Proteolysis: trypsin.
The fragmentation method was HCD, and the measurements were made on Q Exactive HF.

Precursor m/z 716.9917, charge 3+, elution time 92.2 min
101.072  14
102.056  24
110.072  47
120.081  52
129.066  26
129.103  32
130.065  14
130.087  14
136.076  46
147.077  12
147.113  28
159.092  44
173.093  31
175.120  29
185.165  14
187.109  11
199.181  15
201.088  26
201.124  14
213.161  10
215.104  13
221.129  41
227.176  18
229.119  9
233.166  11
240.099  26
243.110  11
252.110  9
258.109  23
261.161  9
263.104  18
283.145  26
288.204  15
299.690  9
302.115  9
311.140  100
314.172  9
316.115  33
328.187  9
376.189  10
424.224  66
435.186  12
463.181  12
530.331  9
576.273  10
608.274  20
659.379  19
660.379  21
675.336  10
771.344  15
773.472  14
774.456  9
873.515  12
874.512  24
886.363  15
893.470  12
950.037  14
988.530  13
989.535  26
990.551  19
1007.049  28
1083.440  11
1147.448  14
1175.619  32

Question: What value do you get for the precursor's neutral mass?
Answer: Neutral mass: 2147.953 Da; formula: (m/z − 1.00728) × 3.

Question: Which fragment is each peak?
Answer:
147.113 → y1
608.274 → y5
771.344 → y6
886.363 → y7
1147.448 → y9
201.088 → b2
316.115 → b3
463.181 → b4
576.273 → b5
675.336 → b6
129.103 → y1-H2O
130.087 → y1-NH3
130.065 → y2-NH3++
1083.440 → y9-CH4SO
173.093 → a2
435.186 → a4
314.172 → int VDV
328.187 → int IVD
376.189 → int DFI
101.072 → Q immonium
102.056 → E immonium
120.081 → F immonium
136.076 → Y immonium

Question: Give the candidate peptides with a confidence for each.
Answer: AEDFIVDVINM(ox)DYGM(ox)QEK (very high, 99%)

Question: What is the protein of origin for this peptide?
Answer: Deoxynucleoside triphosphate triphosphohydrolase SAMHD1 (SAMHD1, Q9Y3Z3), residues 495 to 512.

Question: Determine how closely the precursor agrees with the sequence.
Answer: A theoretical m/z of 716.9870 puts the error at +6.6 ppm.